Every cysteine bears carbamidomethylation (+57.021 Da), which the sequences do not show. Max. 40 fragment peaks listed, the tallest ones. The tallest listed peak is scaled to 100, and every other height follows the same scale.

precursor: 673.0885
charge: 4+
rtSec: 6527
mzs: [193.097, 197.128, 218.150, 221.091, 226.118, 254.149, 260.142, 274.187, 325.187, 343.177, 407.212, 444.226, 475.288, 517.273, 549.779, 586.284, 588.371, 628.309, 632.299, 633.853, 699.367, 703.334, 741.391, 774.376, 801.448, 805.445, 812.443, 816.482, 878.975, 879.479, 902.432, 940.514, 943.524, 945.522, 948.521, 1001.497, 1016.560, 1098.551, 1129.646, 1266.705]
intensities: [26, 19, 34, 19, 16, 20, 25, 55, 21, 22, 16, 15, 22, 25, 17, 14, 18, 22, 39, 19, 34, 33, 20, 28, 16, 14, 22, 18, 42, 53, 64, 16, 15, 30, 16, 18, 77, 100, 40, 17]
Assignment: GYANPQVSGYLGVWVPVGAAADQDVR - 90%
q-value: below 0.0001 | Neutral mass: 2688.325 Da | Order not fixed by the main ion series: G1-Y2, A3-V15, G18-A19, Q23-D24, V25-R26
Ion assignments: 193.097 = a2; 221.091 = b2; 254.149 = internal-PVG; 274.187 = y2; 325.187 = internal-PQV; 343.177 = internal-GVW; 517.273 = y4; 549.779 = y11^2; 632.299 = y5; 703.334 = y6; 774.376 = y7; 902.432 = y9; 1001.497 = y10; 1098.551 = y11
Probably co-isolated: MKFTELHLAEDILSAVAK (3+, m/z 672.70): 218.150 = y2; 260.142 = b2; 407.212 = b3; 475.288 = y5; 588.371 = y6; 816.482 = y8; 945.522 = y9; 1016.560 = y10; 1129.646 = y11; 1266.705 = y12

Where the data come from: Taxonomy: Streptococcus mutans serotype C. Conditions of this sample: material: cytoplasmic membrane; medium: Terleckyj defined medium; genotype: srtA deletion. The proteins were cleaved with trypsin. The instrument used was Q Exactive HF.